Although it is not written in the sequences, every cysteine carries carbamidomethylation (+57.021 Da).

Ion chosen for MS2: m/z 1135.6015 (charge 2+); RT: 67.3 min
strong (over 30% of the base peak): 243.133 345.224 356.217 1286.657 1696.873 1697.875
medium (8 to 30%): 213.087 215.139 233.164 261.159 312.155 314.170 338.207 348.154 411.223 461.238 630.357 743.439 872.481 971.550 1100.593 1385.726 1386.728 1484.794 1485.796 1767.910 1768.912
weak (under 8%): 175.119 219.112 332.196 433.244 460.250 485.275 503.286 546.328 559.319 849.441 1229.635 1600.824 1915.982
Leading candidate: EILFAPDVVGEEVELAVN(deam)GLR
Confidence in the match: 99%
Lower-ranked matches: none
Molecular formula: C102H164N24O34
Calculated monoisotopic mass: 2269.1842 Da
Precursor error: +1.9 ppm
Explained intensity: 92%
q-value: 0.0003
Source protein: Phosphoglycerate kinase (pgk, B5Y8I0)
Observed mass: 2269.188 Da
Fragment assignments: 175.119 -> y1; 213.087 -> int PD; 215.139 -> a2; 219.112 -> int FA; 233.164 -> int LF-CO; 243.133 -> b2; 261.159 -> int LF; 312.155 -> int PDV; 314.170 -> int DVV; 332.196 -> int LFA; 338.207 -> b3-H2O; 345.224 -> y3; 356.217 -> b3; 411.223 -> int PDVV; 460.250 -> y4; 485.275 -> b4-H2O; 503.286 -> b4; 559.319 -> y5; 630.357 -> y6; 743.439 -> y7; 872.481 -> y8; 971.550 -> y9; 1100.593 -> y10; 1229.635 -> y11; 1286.657 -> y12; 1385.726 -> y13; 1386.728 -> y13 iso1; 1484.794 -> y14; 1485.796 -> y14 iso1; 1696.873 -> y16; 1697.875 -> y16 iso1; 1767.910 -> y17; 1768.912 -> y17 iso1

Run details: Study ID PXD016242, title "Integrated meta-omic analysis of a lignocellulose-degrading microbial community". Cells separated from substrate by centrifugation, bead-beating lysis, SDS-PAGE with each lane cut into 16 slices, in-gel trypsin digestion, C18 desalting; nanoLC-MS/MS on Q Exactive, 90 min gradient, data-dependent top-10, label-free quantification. Sample conditions: organism: SEM1b microbial consortium (Ruminiclostridium thermocellum, Coprothermobacter proteolyticus, Methanothermobacter thermautotrophicus and others); material: cells from culture; medium: spruce cellulose medium; time: 18 h. The proteins underwent trypsin digestion. Fragmentation: HCD; instrument: Q Exactive.